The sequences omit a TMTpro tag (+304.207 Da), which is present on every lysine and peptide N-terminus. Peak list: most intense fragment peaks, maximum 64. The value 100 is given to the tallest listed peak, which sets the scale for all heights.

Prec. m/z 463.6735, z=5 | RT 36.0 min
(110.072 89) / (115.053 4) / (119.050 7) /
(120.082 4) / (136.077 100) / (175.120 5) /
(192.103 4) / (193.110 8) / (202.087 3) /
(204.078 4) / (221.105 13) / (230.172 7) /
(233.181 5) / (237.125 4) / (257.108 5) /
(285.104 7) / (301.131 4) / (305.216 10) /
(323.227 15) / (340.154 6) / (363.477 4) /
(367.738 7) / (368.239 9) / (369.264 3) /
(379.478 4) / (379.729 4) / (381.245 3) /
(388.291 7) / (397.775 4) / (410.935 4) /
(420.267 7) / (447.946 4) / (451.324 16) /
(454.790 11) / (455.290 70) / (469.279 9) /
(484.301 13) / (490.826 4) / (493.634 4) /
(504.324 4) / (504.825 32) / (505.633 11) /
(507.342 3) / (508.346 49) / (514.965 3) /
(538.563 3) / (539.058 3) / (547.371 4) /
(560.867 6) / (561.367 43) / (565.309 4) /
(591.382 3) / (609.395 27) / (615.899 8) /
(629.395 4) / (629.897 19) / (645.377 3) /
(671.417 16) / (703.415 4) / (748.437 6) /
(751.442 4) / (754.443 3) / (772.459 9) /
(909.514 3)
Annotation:
451.324: y1
508.346: y2
609.395: y3
772.459: y4
909.514: y5
369.264: b1(2+)
397.775: b2(2+)
455.290: b3(2+)
504.825: b4(2+)
561.367: b5(2+)
629.897: b6(2+)
420.267: b6(3+)
703.415: b7(2+)
469.279: b7(3+)
514.965: b8(3+)
591.382: y3-H2O
754.443: y4-H2O
257.108: int HM[Oxidation]-CO
285.104: int HM[Oxidation]
301.131: int HY
110.072: immonium H
136.077: immonium Y
305.216: intact tag
Candidate: KGDVLHM[Oxidation]HYTGK (0.99)
Modified residues: oxidation on M7
Elemental formula: C85[13C]21H171N21[15N]6O27S
Calculated monoisotopic mass: 2313.3085 Da
Precursor error: +9.8 ppm
Share of listed intensity explained: 68%
Backbone bonds with an ion: 11 of 11
Source protein: Peptidyl-prolyl cis-trans isomerase FKBP2 (Fkbp2, P45878)

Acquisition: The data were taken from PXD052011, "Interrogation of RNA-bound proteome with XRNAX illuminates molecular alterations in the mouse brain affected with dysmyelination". Derived from Mus musculus. Trizol phase separation; XRNAX interphase extraction after 254 nm UV crosslinking, silica purification, RNase A; trypsin digestion, on-column TMT labelling, high-pH fractionation; nano-LC PepMap C18, Q Exactive HF-X, HCD, data-dependent acquisition. Recorded for this sample: material: whole brain. Peptides were generated by digestion with trypsin. MS instrument: Q Exactive HF-X | fragmentation: HCD.